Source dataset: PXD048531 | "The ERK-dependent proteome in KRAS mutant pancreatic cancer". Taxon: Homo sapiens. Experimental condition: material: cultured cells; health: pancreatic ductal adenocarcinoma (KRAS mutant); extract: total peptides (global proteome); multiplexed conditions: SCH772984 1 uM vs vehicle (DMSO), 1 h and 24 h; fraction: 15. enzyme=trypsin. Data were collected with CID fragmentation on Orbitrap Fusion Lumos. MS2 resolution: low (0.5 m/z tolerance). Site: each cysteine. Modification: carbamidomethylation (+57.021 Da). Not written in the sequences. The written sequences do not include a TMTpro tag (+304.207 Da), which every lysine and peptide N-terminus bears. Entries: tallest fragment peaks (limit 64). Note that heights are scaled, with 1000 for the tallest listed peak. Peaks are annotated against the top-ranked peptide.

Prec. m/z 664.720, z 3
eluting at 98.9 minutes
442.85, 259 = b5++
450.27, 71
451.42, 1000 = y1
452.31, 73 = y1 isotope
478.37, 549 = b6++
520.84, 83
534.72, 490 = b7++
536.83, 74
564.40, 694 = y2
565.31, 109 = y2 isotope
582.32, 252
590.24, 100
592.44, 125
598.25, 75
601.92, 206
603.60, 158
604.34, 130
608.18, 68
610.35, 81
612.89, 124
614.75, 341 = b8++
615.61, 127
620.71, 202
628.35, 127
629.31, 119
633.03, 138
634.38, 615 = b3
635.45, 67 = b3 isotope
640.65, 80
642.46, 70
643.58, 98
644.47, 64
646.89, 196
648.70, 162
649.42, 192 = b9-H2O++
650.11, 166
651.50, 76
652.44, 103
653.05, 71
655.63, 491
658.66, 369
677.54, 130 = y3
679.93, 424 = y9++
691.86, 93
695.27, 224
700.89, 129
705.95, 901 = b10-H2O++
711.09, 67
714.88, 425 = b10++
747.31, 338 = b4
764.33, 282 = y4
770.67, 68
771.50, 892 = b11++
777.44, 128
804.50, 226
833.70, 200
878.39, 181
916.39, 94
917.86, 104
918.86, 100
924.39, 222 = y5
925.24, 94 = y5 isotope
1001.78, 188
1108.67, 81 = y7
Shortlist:
1. VDDIHAICSLLK (confidence 0.99)
Cleavages seen: 9 of 11
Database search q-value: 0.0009
Protein's organism: Homo sapiens
Neutral mass: 1991.138 Da